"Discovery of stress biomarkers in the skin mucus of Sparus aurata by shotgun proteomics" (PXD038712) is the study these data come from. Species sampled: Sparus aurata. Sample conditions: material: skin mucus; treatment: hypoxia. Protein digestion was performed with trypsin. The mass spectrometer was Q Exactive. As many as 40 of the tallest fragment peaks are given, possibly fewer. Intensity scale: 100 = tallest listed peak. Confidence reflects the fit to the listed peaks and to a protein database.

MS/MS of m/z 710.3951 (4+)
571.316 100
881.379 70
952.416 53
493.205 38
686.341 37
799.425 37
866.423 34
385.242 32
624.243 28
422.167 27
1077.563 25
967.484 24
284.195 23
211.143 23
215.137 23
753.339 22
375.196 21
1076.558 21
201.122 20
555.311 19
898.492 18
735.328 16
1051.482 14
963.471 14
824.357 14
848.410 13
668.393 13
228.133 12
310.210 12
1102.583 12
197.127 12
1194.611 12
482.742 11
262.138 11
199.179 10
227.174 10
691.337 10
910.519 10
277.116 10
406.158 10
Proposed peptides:
- GLLTPGTSLVLLEAQAATGFVIDPVNNK - probable
Modified residues: none
Molecular formula: C128H212N32O40
Monoisotopic mass: 2837.5539 Da
Error: -0.9 ppm
Matched intensity: 33%
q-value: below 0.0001
Protein match: Epiplakin 1 (EPPK1, A0A671YTV5)
Peaks accounted for: 571.316: y5, 686.341: y6, 799.425: y7, 385.242: b4, 284.195: b3, 375.196: y3, 555.311: int. PGTSLV, 898.492: y8, 1102.583: y10